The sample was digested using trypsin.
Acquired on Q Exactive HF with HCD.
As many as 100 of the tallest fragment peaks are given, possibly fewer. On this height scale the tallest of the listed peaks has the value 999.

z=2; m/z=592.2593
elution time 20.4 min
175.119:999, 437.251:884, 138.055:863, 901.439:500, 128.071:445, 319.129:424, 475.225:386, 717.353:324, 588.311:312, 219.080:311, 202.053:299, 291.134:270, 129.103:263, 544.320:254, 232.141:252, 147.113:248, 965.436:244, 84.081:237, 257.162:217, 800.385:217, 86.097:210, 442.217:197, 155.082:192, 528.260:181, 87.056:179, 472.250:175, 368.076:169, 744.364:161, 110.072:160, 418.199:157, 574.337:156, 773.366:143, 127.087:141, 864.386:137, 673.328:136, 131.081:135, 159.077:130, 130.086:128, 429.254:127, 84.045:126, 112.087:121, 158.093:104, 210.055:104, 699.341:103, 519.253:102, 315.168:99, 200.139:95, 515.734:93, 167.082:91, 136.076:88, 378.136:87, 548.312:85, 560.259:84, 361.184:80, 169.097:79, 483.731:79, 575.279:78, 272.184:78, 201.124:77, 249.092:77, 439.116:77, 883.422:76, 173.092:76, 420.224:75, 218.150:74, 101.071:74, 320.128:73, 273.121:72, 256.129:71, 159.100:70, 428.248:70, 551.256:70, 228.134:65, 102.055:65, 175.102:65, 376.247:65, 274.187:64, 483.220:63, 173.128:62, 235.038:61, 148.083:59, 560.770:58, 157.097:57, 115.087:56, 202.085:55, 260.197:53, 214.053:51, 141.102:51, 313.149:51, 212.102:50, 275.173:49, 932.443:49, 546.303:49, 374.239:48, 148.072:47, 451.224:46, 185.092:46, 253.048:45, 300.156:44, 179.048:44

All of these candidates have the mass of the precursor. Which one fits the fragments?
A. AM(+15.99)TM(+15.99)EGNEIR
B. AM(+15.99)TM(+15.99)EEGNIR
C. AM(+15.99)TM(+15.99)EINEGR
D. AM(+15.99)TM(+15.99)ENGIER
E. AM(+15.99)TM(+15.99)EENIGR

C, which is AM(+15.99)TM(+15.99)EINEGR. The counts of b and y ions that match are 8 for A, 8 for B, 11 for C, 8 for D and 9 for E.

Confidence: 99%
Assignments: 175.119 -> y1 | 232.141 -> y2 | 361.184 -> y3 | 475.225 -> y4 | 588.311 -> y5 | 717.353 -> y6 | 864.386 -> y7 | 965.436 -> y8 | 483.220 -> y8++ | 219.080 -> b2 | 320.128 -> b3 | 158.093 -> y1-NH3 | 699.341 -> y6-H2O | 800.385 -> y7-CH4SO | 901.439 -> y8-CH4SO | 451.224 -> y8-CH4SO++ | 155.082 -> b2-CH4SO | 256.129 -> b3-CH4SO | 560.259 -> precursor-CH4SO++ | 378.136 -> int(TM(+15.99)E) | 84.045 -> imm E-H2O | 86.097 -> imm L/I | 87.056 -> imm N | 102.055 -> imm E | 112.087 -> imm R-NH3